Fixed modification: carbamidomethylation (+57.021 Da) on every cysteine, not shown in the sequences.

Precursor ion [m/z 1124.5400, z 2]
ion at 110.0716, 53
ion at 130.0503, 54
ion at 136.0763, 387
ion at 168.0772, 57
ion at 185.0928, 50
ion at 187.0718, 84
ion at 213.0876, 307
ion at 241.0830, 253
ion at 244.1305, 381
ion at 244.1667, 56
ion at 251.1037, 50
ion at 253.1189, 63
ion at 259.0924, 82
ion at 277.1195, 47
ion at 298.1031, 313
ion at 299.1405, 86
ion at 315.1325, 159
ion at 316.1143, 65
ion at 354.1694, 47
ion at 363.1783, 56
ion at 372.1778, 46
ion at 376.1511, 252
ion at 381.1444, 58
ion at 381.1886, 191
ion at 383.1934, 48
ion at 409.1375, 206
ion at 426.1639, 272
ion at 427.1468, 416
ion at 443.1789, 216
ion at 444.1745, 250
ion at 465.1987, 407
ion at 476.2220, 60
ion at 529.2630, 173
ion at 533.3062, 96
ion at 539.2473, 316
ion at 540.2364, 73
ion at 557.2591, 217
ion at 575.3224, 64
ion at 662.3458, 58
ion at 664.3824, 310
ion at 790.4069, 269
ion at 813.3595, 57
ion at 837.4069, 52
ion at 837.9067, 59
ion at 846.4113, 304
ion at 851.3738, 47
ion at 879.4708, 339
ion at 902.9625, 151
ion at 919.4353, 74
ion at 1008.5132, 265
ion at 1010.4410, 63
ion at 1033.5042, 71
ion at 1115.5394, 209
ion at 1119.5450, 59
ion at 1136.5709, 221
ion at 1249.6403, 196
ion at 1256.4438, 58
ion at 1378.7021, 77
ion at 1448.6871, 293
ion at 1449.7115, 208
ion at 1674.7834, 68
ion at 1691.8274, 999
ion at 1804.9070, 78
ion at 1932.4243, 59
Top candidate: QGEELPSEELQESQGLLHPQ - 90%
Formula: C95H150N26O37
Monoisotopic mass: 2247.0655 Da
Backbone bonds with an ion: 10 of 19
Protein match: Rho guanine nucleotide exchange factor 35 (ARHGEF35, A5YM69)
Protein positions: 206-225
Species: Homo sapiens
Observed mass: 2247.065 Da
Fragment assignments:
ion at 110.0716, 53 [Imm-H]
ion at 130.0503, 54 [y1-NH3]
ion at 136.0763, 387 [n/a]
ion at 168.0772, 57 [b2-H2O]
ion at 185.0928, 50 [int PS]
ion at 187.0718, 84 [int GE]
ion at 213.0876, 307 [n/a]
ion at 241.0830, 253 [int EE-H2O]
ion at 244.1305, 381 [y2]
ion at 244.1667, 56 [n/a]
ion at 251.1037, 50 [n/a]
ion at 253.1189, 63 [n/a]
ion at 259.0924, 82 [int EE]
ion at 277.1195, 47 [n/a]
ion at 298.1031, 313 [b3-NH3]
ion at 299.1405, 86 [n/a]
ion at 315.1325, 159 [b3]
ion at 316.1143, 65 [int GEE]
ion at 354.1694, 47 [int EEL-H2O]
ion at 363.1783, 56 [y3-H2O]
ion at 372.1778, 46 [int EEL]
ion at 376.1511, 252 [n/a]
ion at 381.1444, 58 [n/a]
ion at 381.1886, 191 [y3]
ion at 383.1934, 48 [n/a]
ion at 409.1375, 206 [n/a]
ion at 426.1639, 272 [b4-H2O]
ion at 427.1468, 416 [b4-NH3]
ion at 443.1789, 216 [int PSEE]
ion at 444.1745, 250 [b4]
ion at 465.1987, 407 [n/a]
ion at 476.2220, 60 [n/a]
ion at 529.2630, 173 [a5]
ion at 533.3062, 96 [n/a]
ion at 539.2473, 316 [b5-H2O]
ion at 540.2364, 73 [b5-NH3]
ion at 557.2591, 217 [b5]
ion at 575.3224, 64 [n/a]
ion at 662.3458, 58 [n/a]
ion at 664.3824, 310 [y6]
ion at 790.4069, 269 [n/a]
ion at 813.3595, 57 [n/a]
ion at 837.4069, 52 [y15-H2O(2+)]
ion at 837.9067, 59 [y15-NH3(2+)]
ion at 846.4113, 304 [y15(2+)]
ion at 851.3738, 47 [n/a]
ion at 879.4708, 339 [y8]
ion at 902.9625, 151 [y16(2+)]
ion at 919.4353, 74 [n/a]
ion at 1008.5132, 265 [y9]
ion at 1010.4410, 63 [n/a]
ion at 1033.5042, 71 [n/a]
ion at 1115.5394, 209 [p-H2O(2+)]
ion at 1119.5450, 59 [y10-NH3]
ion at 1136.5709, 221 [y10]
ion at 1249.6403, 196 [n/a]
ion at 1256.4438, 58 [n/a]
ion at 1378.7021, 77 [y12]
ion at 1448.6871, 293 [n/a]
ion at 1449.7115, 208 [n/a]
ion at 1674.7834, 68 [n/a]
ion at 1691.8274, 999 [y15]
ion at 1804.9070, 78 [y16]
ion at 1932.4243, 59 [n/a]

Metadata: The biological source of the sample is Homo sapiens. Fragmentation type: HCD.